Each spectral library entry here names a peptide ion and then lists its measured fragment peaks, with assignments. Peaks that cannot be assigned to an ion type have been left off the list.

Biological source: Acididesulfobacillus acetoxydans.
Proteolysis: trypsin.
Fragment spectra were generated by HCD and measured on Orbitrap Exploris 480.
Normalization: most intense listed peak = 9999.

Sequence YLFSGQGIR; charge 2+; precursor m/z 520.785
101.072,"374" (Q immonium)
120.081,"2651" (F immonium)
136.076,"6269" (Y immonium)
158.093,"186" (y1-NH3)
175.120,"1147" (y1)
186.088,"121" (int. GQ)
207.114,"225" (int. FS-CO)
235.109,"206" (int. FS)
249.161,"5053" (a2)
277.156,"1488" (b2)
345.227,"268" (y3)
382.709,"165" (y7^2+)
473.285,"145" (y4)
530.306,"1568" (y5)
599.333,"450" (y6-H2O)
617.340,"3322" (y6)
678.326,"109" (b6-H2O)
746.401,"286" (y7-H2O)
747.387,"305" (y7-NH3)
764.409,"9999" (y7)
877.494,"1167" (y8)
Estimated confidence: confident